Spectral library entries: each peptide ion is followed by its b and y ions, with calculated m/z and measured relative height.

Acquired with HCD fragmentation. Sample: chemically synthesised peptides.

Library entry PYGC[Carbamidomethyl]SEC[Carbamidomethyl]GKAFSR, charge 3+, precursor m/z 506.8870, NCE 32
(1258.530, 2) [y11+]
(1201.509, 2) [y10+]
(1041.478, 17) [y9+]
(954.446, 10) [y8+]
(825.404, 20) [y7+]
(711.300, 84) [y12++]
(694.250, 1) [b6+]
(665.373, 18) [y6+]
(629.769, 100) [y11++]
(608.352, 4) [y5+]
(601.258, 22) [y10++]
(565.208, 1) [b5+]
(521.243, 17) [y9++]
(480.257, 27) [y4+]
(478.175, 2) [b4+]
(477.727, 3) [y8++]
(413.205, 11) [y7++]
(409.219, 13) [y3+]
(333.190, 1) [y6++]
(318.145, 3) [b3+]
(304.679, 1) [y5++]
(262.151, 6) [y2+]
(261.123, 9) [b2+]
(175.119, 9) [y1+]

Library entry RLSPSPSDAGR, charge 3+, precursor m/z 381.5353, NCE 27
(689.321, 3) [y7+]
(602.289, 67) [y6+]
(541.309, 76) [b5+]
(505.237, 71) [y5+]
(454.277, 1) [b4+]
(418.204, 34) [y4+]
(363.201, 1) [b7++]
(357.224, 100) [b3+]
(303.178, 48) [y3+]
(301.648, 47) [y6++]
(271.158, 2) [b5++]
(270.192, 10) [b2+]
(232.140, 6) [y2+]
(227.642, 2) [b4++]
(179.116, 1) [b3++]
(175.119, 7) [y1+]

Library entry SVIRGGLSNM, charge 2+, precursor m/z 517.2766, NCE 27
(884.495, 85) [b9+]
(847.445, 45) [y8+]
(770.452, 61) [b8+]
(734.361, 13) [y7+]
(683.420, 58) [b7+]
(456.293, 14) [b4+]
(385.730, 5) [b8++]
(351.133, 9) [y3+]
(264.101, 31) [y2+]
(187.108, 41) [b2+]
(150.058, 100) [y1+]